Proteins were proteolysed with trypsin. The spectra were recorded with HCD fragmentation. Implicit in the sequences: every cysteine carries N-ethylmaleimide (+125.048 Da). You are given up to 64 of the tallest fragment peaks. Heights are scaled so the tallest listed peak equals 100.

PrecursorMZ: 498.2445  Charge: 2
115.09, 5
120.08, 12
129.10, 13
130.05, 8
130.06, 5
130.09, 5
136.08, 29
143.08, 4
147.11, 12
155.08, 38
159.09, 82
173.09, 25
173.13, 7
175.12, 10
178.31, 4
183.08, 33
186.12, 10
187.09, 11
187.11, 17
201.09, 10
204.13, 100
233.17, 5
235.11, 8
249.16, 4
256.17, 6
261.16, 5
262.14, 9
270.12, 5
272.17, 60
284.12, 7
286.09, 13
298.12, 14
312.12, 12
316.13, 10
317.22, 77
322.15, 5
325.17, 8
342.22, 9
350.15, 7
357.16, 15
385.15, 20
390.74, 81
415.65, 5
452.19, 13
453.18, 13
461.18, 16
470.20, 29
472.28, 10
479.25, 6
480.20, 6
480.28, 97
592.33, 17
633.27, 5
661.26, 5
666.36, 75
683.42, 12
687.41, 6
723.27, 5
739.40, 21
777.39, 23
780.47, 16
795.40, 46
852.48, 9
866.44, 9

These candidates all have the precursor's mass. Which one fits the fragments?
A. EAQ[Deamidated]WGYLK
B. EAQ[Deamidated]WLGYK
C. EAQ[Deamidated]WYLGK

EAQ[Deamidated]WYLGK, option C. Matched b and y fragment ions: 6 for A, 6 for B and 8 for C.

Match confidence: 0.99
Annotation: 204.13 (y2+), 480.28 (y4+), 159.09 (Imm-W), 317.22 (y3+), 666.36 (y5+), 795.40 (y6+), 183.08 (b2-H2O+), 136.08 (Imm-Y), 173.09 (a2+), 187.11 (y2-NH3+), 129.10 (y1-H2O+), 312.12 (b3-H2O+), 147.11 (y1+), 186.12 (y2-H2O+), 201.09 (b2+), 316.13 (internal-Q[Deamidated]W), 866.44 (y7+), 325.17 (y5-NH3++), 350.15 (internal-WY), 130.09 (y1-NH3+), 661.26 (b5-H2O+), 322.15 (internal-WY-CO)